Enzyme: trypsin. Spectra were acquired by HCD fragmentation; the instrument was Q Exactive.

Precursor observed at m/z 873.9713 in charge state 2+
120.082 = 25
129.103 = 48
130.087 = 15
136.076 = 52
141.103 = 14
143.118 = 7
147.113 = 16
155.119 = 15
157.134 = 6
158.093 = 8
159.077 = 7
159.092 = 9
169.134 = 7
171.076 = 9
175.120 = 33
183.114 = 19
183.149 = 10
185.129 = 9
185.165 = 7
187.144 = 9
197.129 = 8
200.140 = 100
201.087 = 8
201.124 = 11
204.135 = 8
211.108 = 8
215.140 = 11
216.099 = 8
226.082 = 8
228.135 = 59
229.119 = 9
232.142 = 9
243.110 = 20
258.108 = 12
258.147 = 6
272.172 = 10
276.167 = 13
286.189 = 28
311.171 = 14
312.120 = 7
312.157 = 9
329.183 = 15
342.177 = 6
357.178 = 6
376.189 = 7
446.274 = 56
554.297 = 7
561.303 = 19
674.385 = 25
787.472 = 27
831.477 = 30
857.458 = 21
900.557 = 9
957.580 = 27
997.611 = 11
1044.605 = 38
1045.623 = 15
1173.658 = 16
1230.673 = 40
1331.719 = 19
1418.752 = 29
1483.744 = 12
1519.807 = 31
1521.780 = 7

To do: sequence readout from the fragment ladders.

Given a precursor m/z of 873.9713 and a charge of 2+, the neutral mass equals 1745.928 Da.

y series, C-terminal residue first, counted from water plus a proton (19.018):
y1 175.120: +156.102 = R
y2 276.167: +101.047 = T
y4 446.274: +170.107 = a gap consistent with A + V, or G + L/I
y5 561.303: +115.029 = D
y6 674.385: +113.082 = L/I
y7 787.472: +113.087 = L/I
y8 900.557: +113.085 = L/I
y9 957.580: +57.023 = G
y10 1044.605: +87.025 = S
y11 1173.658: +129.053 = E
y12 1230.673: +57.015 = G
y13 1331.719: +101.046 = T
y14 1418.752: +87.033 = S
y15 1519.807: +101.055 = T
From the last y ion to the intact peptide (MH+): 227.13 = a gap consistent with A + R, or L/I + N, or Q + V

Series: b; read from: N-terminus; start: a proton (1.007):
b2 228.135: +227.128 = a gap consistent with A + R, or L/I + N, or Q + V
b3 329.183: +101.048 = T

So far the sequence reads [227.128 Da]TSTGESGLLLD[170.107 Da]TR, with masses in place of the unread parts. Leu and Ile weigh the same, so both are written L.

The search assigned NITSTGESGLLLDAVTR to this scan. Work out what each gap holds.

227.128 Da is NI, whose residues add up to 227.127.
170.107 Da is AV, whose residues add up to 170.106.
Peptide mass: 1745.916 Da (calculated).

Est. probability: 0.99
Assigned peaks: y1 175.12, y2 276.17, y4 446.27, y5 561.30, y6 674.39, y7 787.47, y8 900.56, y9 957.58, y10 1044.61, y11 1173.66, y12 1230.67, y13 1331.72, y14 1418.75, y15 1519.81, b2 228.14, b3 329.18, y1-NH3 158.09, b2-NH3 211.11, b3-H2O 311.17, b3-NH3 312.16, a2 200.14, internal TG 159.08, internal VT-H2O 183.11, internal IT-CO 187.14, internal IT-H2O 197.13, internal VT 201.12, internal IT 215.14, internal LD 229.12, internal SGL 258.15